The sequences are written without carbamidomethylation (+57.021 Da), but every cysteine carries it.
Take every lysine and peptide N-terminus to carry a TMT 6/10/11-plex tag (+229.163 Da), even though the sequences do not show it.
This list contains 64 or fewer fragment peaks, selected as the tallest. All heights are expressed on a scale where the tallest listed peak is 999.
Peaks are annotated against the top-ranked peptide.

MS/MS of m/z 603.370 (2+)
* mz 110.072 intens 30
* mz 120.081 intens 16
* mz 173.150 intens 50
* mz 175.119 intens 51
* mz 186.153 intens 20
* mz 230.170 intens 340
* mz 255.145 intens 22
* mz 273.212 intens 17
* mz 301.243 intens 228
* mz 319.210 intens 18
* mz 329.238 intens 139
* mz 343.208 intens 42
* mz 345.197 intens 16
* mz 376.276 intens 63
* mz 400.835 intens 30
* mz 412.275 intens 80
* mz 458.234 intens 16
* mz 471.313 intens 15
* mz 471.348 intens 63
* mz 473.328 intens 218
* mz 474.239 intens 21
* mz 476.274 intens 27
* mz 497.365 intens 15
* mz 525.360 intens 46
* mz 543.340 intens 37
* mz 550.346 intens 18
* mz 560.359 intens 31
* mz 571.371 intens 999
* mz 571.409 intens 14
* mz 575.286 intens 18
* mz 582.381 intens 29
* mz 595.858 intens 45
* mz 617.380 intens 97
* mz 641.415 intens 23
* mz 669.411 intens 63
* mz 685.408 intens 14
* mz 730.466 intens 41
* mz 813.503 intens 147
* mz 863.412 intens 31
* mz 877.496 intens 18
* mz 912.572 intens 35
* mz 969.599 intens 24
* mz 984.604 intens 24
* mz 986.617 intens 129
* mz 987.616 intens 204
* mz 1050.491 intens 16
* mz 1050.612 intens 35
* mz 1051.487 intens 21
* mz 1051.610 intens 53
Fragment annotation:
- 376.28: y1
- 473.33: y2
- 560.36: y3
- 617.38: y4
- 730.47: y5
- 877.50: y6
- 329.24: b1
- 476.27: b2
- 813.50: y6-CH4SO
- 412.28: b2-CH4SO
- 525.36: b3-CH4SO
- 582.38: b4-CH4SO
- 669.41: b5-CH4SO
- 301.24: a1
- 571.37: p-CH4SO²⁺
- 230.17: cleaved tag
Interpretation: VM(ox)IGSPK, probability 99%
PTMs: oxidation on M2; Molecular formula: C48[13C]8H98N10[15N]2O14S; Bond coverage: 6 of 6; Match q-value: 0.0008; Source protein: Tensin 3 (Tns3, A0A8I6A502); Observed mass: 1204.725 Da; Stretches of unproven order: none

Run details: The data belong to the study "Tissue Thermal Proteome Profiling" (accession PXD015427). The material is from Rattus norvegicus. Proteins were cut into peptides with trypsin. Acquisition details: instrument Q Exactive, fragmentation HCD.